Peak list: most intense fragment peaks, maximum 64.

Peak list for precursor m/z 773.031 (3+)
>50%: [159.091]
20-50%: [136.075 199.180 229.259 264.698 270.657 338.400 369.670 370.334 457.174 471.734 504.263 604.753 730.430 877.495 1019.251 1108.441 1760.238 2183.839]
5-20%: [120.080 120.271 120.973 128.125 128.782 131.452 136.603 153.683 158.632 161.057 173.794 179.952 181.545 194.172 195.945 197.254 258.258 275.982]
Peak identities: 504.26 -> y4; 730.43 -> y6 +II; 877.50 -> y7 +F; 369.67 -> b7-H2O^2; 120.08 -> Imm-F; 136.08 -> Imm-Y; 159.09 -> Imm-W
Candidate: EGLFGHDDYGYWFIILEDK
Confidence: possible
Could also be: n/a
Observed mass: 2316.071 Da

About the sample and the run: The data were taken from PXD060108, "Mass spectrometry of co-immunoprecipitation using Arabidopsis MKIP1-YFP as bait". The biological source of the sample is Arabidopsis thaliana. Sample conditions: strain: Col-0; extract: anti-YFP co-immunoprecipitate. The sample was digested using trypsin. Spectra from Q Exactive. Fragment peaks have been charge-reduced to 1+ wherever their charge could be determined.